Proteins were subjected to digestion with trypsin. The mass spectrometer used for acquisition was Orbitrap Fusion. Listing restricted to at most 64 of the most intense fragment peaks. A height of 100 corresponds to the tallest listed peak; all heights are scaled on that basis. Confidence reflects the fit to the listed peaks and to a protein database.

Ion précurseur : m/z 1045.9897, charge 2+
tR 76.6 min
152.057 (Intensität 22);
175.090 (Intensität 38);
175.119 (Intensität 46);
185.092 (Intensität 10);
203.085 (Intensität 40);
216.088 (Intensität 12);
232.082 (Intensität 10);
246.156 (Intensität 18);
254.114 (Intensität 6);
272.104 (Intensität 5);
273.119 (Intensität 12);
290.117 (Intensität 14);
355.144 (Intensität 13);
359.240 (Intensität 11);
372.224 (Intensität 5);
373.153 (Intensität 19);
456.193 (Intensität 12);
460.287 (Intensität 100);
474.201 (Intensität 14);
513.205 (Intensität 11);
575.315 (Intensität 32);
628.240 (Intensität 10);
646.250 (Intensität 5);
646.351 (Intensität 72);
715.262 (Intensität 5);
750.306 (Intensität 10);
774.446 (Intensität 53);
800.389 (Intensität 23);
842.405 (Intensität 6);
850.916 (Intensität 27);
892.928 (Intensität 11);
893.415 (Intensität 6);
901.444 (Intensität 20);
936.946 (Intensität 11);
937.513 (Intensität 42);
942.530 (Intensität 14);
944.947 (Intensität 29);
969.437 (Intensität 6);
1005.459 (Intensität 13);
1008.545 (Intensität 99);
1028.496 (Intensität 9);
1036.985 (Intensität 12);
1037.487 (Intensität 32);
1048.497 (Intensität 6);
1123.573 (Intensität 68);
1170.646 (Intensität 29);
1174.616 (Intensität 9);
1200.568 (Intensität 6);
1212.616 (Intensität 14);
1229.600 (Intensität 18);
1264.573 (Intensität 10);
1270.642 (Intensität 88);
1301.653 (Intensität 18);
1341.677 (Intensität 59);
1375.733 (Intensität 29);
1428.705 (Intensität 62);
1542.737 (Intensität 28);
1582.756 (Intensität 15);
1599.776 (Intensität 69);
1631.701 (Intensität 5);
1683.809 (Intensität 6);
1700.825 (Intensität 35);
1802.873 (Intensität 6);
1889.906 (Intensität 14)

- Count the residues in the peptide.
  20 amino acid residues.

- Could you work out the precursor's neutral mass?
  First m/z − 1.00728, then × 2: 2089.965 Da.

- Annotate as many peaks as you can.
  {"y1 +R": 175.12, "y2 +A": 246.16, "y3 +L": 359.24, "y4 +T": 460.29, "y5 +D": 575.32, "y6 +A": 646.35, "y7 +K": 774.45, "y8 +Y": 937.51, "y9 +A": 1008.55, "y10 +D": 1123.57, "y11 +F": 1270.64, "y12 +A": 1341.68, "y13 +S": 1428.71, "y15 +GN": 1599.78, "y15(2+)": 800.39, "y16 +T": 1700.83, "y16(2+)": 850.92, "y17(2+) +T": 901.44, "y18(2+) +S": 944.95, "b2 +AM": 203.09, "b3 +S": 290.12, "b8": 750.31, "b16": 1631.70, "y15-17": 1582.76, "y16-17": 1683.81, "y16-17(2+)": 842.41, "y17-17(2+)": 892.93, "b3-18": 272.10, "b4-18": 373.15, "b5-18": 474.20, "b7-17": 646.25, "a2": 175.09, "precursor-18(2+)": 1036.99, "precursor-17(2+)": 1037.49, "internal TGN": 273.12}

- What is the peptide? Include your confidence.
  AMSTTGNSAFDAYKADTLAR 0.99

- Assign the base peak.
  The peak at m/z 460.287 is the ion y4, which here means the last 4 residues (TLAR), charge 1+.